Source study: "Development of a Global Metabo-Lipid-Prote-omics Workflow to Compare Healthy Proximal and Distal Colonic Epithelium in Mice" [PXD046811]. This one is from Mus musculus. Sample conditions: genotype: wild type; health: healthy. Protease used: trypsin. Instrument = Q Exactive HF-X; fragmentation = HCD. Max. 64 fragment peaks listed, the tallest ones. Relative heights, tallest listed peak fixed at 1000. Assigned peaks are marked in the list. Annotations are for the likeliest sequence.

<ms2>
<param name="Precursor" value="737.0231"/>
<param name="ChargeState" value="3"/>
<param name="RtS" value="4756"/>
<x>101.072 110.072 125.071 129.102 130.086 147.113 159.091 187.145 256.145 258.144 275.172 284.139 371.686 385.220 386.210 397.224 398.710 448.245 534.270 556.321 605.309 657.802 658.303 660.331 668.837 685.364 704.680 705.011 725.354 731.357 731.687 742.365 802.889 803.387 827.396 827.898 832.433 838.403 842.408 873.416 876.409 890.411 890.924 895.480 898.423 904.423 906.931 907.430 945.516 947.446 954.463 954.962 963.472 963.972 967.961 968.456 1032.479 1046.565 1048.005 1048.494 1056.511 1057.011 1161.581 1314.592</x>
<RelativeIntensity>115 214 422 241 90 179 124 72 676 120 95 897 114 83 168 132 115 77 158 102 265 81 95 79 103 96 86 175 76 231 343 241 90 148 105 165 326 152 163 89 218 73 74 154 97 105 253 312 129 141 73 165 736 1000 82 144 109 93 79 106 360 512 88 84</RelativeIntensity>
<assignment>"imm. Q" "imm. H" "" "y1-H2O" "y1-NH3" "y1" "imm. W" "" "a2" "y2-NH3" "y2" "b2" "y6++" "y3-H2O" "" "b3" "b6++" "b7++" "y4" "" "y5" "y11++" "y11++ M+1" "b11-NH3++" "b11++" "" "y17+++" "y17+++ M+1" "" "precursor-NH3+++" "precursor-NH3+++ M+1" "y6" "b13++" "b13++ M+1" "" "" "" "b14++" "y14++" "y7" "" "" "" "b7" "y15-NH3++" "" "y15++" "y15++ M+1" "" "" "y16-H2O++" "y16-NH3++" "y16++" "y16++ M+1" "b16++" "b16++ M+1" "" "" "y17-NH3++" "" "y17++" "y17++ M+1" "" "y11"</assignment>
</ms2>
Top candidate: PWLENRVPENTMHAMQQK
Confidence in the match: almost certain, 99%
Not ruled out: none close
Modified residues: none | Formula: C95H149N29O28S2 | Theoretical neutral mass: 2208.0568 Da | Matched intensity: 79% | Protein's organism: Mus musculus | Observed mass: 2208.047 Da | Order taken from the database: N5-R6, P8-T11, M15-Q16